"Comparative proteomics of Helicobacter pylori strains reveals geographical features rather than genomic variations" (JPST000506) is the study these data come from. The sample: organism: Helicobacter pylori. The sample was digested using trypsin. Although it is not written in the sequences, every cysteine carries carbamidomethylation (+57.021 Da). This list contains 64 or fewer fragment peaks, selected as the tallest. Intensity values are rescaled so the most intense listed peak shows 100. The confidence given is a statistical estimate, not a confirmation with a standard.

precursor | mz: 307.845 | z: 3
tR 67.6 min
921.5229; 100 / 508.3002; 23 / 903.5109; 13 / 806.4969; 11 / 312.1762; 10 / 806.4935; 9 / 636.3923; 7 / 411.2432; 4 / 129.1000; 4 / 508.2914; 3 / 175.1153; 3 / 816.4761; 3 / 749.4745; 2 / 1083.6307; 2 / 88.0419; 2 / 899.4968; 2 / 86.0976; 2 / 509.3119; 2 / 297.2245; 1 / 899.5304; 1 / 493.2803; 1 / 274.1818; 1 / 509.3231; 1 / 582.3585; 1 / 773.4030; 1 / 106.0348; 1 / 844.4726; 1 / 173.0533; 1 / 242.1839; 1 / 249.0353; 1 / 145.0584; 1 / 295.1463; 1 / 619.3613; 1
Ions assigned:
mz,ion
86.0976,Imm-L/I
145.0584,a(2)
173.0533,b(2)
295.1463,y(2)-NH3
312.1762,y(2)
411.2432,y(3)
493.2803,b(5)-H2O
508.3002,y(4)
619.3613,y(5)-NH3
636.3923,y(5)
749.4745,y(6)
806.4969,y(7)
921.5229,prec
Peptide matches:
#1 DGLKPVHR: 99%
Modifications: none; Matched intensity: 75%; Bonds covered: 6 of 7; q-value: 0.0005; Source protein: DNA gyrase subunit A (gyrA, P48370); Protein positions: 43-50; Protein's organism: Helicobacter pylori; Measured neutral mass: 920.513 Da